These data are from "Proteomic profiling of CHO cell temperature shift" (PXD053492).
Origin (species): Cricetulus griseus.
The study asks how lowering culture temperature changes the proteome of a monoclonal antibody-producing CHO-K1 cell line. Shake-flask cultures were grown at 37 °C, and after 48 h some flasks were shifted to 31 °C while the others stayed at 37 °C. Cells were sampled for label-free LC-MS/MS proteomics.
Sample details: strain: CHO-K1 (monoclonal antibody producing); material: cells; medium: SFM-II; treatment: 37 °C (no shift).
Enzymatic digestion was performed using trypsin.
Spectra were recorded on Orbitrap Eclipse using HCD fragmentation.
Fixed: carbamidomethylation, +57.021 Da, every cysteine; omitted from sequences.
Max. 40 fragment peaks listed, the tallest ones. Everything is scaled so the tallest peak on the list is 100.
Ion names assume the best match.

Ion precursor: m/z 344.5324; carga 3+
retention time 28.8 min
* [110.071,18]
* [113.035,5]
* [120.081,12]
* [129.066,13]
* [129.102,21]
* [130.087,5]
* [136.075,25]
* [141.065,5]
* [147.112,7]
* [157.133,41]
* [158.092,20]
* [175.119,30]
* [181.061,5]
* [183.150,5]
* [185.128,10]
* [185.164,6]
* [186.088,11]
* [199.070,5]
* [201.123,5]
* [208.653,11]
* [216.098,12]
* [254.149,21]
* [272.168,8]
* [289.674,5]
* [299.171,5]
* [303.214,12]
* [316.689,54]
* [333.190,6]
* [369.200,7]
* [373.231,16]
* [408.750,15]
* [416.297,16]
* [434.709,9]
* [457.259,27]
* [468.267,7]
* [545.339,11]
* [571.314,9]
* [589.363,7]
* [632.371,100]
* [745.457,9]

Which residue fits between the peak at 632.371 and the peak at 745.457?
Gap: 113.086 | Match: leucine or isoleucine (L/I) | Residue mass: 113.084

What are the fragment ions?
y(1) +R 175.12
y(2) +K 303.21
y(3) +I 416.30
y(3)++ 208.65
y(4) +E 545.34
y(5) +S 632.37
y(5)++ 316.69
y(6) +I 745.46
y(6)++ 373.23
y(7)++ +A 408.75
b(2) +TN 216.10
y(1)-NH3 158.09
y(8)-NH3++ 457.26
b(2)-NH3 199.07
int. AI-CO 157.13
int. AI 185.13
int. NA 186.09
int. IS 201.12
int. NAI 299.17

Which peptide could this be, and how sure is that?
#1 TNAISEIKR: very strong

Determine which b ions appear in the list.
b2.